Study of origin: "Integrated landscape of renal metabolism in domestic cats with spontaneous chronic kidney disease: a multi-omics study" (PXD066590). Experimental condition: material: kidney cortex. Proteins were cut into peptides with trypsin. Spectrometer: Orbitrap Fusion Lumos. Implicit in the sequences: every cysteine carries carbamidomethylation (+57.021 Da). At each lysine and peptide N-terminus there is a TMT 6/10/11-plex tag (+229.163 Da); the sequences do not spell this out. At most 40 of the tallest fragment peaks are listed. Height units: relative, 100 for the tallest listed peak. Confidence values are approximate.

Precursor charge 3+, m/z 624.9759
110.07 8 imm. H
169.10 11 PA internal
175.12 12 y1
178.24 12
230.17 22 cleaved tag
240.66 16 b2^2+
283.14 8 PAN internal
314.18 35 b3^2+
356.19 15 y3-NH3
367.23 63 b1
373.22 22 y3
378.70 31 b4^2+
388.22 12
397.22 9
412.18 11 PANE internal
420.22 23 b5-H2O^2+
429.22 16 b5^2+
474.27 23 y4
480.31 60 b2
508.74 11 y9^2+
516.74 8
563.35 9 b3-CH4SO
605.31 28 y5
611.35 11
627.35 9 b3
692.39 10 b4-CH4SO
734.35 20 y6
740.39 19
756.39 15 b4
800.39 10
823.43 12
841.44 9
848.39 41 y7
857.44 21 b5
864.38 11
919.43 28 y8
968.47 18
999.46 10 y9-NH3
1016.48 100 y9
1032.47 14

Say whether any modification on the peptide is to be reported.
Yes (oxidation on M3).

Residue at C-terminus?
Arginine (R).

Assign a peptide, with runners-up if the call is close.
HLM(+15.99)ETPANEMTPTR (prob. 99%)

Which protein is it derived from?
Cytosol aminopeptidase (LAP3, A0ABI7ZES9), residues 219 to 232.